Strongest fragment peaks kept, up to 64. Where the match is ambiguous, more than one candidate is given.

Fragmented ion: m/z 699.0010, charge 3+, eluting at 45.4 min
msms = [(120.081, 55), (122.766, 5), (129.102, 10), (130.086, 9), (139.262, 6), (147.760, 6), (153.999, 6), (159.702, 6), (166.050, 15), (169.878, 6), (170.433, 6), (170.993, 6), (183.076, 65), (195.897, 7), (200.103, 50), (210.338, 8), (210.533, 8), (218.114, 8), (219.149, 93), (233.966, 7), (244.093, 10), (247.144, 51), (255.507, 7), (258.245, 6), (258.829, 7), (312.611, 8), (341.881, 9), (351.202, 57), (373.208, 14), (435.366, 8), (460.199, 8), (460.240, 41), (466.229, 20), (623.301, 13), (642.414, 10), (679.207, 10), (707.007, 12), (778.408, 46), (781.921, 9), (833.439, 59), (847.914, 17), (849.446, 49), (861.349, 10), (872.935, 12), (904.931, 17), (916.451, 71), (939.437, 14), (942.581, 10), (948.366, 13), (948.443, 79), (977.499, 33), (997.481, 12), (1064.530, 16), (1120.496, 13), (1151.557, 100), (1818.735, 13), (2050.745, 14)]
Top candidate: AQSNAQM[Oxidation]RDEVAALQDGFK
Estimated confidence: 0.90
PTMs: oxidation on M7
Elemental formula: C86H139N27O32S
Theoretical neutral mass: 2093.9800 Da
Precursor error: +0.6 ppm
Backbone bonds with an ion: 7 of 18
Observed mass: 2093.981 Da
Order taken from the database: A1-Q2, A5-V11, A13-Q15, G17-K19
Matched peaks:
mz,ion
948.44,y(17)^2
916.45,y(17)-CH4SO^2
183.08,b(2)-NH3
351.20,y(3)
120.08,Imm-F
200.10,b(2)
849.45,y(8)
778.41,y(7)
466.23,y(4)
847.91,y(15)^2
904.93,y(16)^2
939.44,y(17)-H2O^2
872.94,y(16)-CH4SO^2
129.10,y(1)-H2O
130.09,y(1)-NH3

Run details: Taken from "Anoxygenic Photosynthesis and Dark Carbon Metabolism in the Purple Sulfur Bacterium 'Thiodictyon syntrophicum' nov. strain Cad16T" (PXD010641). The sample material stems from Candidatus Thiodictyon syntrophicum str. Cad16. enzyme=trypsin. The instrument in this experiment was Q Exactive; ions were fragmented by HCD.